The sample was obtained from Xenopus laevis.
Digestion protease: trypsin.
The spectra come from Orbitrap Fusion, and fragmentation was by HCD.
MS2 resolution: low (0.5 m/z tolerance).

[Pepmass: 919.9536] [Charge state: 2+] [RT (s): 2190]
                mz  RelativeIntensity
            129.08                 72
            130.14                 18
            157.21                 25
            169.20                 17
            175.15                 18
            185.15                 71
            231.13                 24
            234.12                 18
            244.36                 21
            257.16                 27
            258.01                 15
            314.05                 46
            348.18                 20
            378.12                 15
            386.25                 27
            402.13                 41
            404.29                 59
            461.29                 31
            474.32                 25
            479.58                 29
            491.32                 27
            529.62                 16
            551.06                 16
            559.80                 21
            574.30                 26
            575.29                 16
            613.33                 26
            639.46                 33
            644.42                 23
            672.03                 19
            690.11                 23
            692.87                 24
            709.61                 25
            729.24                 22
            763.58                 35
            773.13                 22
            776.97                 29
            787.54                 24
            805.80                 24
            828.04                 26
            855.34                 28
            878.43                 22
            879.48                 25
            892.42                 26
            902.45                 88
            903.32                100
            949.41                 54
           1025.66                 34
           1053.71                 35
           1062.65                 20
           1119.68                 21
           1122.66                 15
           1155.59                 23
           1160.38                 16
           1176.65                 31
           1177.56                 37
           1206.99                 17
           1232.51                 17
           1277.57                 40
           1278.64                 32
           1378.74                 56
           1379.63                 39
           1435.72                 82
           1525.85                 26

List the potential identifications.
IAEFTTNLAEEEEKSK
Confidence: 99%
Other candidates: nothing close

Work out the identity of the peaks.
129.08 y_1-H2O
185.15 b_2
1378.74 y_12
949.41 y_8
314.05 b_3
1277.57 y_11
1379.63 y_12 M+1
763.58 y_13²⁺
639.46 y_11²⁺
1278.64 y_11 M+1
461.29 b_4
1176.65 y_10
491.32 y_4
828.04 y_14²⁺
1525.85 y_13
474.32 y_4-NH3
157.21 a_2
690.11 y_12²⁺
878.43 y_7
1062.65 y_9
234.12 y_2

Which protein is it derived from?
Myosin-9 (myh9.S, A0A1L8GGP5), residues 1001 to 1016.

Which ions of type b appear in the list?
b2, b3 and b4.